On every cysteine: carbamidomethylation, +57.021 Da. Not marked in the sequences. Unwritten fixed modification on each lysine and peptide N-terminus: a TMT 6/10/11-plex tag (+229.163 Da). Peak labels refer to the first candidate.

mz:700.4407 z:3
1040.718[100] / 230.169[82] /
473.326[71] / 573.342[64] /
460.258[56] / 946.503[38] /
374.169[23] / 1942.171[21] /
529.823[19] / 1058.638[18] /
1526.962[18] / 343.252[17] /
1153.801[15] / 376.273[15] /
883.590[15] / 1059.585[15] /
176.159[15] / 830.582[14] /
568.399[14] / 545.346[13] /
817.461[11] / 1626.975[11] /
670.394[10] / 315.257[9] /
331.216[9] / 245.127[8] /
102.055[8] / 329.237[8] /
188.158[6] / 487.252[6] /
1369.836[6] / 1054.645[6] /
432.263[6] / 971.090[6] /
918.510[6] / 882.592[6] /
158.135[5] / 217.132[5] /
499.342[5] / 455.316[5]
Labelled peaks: y1 376.273, y2 473.326, y3 830.582, y5 1040.718, y6 1153.801, y9 1526.962, b1 331.216, b2 460.258, b3 573.342, b4 670.394, b5 817.461, b6 946.503, b7 1059.585, b10 1626.975, y2-H2O 455.316, a2 432.263, a3 545.346, a6 918.510, internal PF-CO 217.132, internal PF 245.127, internal PFE 374.169, internal EIPF 487.252, internal PLK 568.399, imm(E) 102.055, whole tag 230.169
Best hit: TEIPFEIPLKPK [near certain, 99%]
Elemental formula: C92[13C]12H170N17[15N]3O24
Mass error: -0.4 ppm
Share of listed intensity explained: 79%
Protein match: Vacuolar protein sorting-associated protein 26C (NEMVEDRAFT_v1g167750, A7S8I4)
Protein's organism: Nematostella vectensis

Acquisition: Sampled organism(s): Nematostella vectensis. Sample conditions: material: decellularized mesoglea (extracellular matrix). enzyme=trypsin. MS instrument: Q Exactive.